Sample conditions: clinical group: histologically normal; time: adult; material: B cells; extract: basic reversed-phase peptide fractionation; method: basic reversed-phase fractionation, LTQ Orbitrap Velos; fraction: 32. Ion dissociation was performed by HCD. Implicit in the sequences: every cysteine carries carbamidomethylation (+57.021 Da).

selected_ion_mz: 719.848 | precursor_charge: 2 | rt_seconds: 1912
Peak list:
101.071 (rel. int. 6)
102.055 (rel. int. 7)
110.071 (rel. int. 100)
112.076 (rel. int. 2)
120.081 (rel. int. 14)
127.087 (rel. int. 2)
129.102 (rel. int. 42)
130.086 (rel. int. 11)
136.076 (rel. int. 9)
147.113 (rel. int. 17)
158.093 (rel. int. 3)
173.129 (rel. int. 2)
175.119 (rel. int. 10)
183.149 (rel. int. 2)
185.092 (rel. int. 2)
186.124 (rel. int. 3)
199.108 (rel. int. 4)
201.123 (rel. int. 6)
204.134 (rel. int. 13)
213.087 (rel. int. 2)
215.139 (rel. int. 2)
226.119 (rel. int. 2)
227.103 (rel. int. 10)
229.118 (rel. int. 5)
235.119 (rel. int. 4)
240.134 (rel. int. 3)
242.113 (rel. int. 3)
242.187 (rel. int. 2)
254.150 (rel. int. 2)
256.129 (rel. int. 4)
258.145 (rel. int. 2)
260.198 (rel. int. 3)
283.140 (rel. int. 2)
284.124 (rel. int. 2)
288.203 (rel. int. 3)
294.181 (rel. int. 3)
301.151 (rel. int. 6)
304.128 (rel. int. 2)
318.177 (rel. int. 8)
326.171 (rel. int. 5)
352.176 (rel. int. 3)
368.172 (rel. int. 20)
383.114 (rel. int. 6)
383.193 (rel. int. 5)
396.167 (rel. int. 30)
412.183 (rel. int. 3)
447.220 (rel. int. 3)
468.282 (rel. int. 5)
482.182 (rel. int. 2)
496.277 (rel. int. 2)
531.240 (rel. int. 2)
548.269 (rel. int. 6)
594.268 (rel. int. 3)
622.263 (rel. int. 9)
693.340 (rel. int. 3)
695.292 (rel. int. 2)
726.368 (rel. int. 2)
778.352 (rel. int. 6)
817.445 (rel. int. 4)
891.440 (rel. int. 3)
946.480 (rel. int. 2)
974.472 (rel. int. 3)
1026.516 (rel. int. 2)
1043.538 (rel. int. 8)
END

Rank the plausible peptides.
(-17.03)-QFHPEVGLTENGK, probability 0.99

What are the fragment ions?
147.11 [y1], 204.13 [y2], 318.18 [y3], 447.22 [y4], 548.27 [y5], 817.45 [y8], 946.48 [y9], 1043.54 [y10], 396.17 [b3], 622.26 [b5], 778.35 [b7], 891.44 [b8], 129.10 [y1-H2O], 130.09 [y1-NH3], 186.12 [y2-H2O], 301.15 [y3-NH3], 531.24 [y5-NH3], 1026.52 [y10-NH3], 974.47 [b9-H2O], 368.17 [a3], 594.27 [a5], 199.11 [internal PE-CO], 201.12 [internal EV-CO], 215.14 [internal LT], 227.10 [internal PE], 229.12 [internal EV], 235.12 [internal HP], 326.17 [internal PEV], 383.19 [internal PEVG], 496.28 [internal PEVGL], 101.07 [Q immonium], 102.06 [E immonium], 110.07 [H immonium], 120.08 [F immonium]

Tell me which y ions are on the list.
y1, y2, y3, y4, y5, y8, y9 and y10.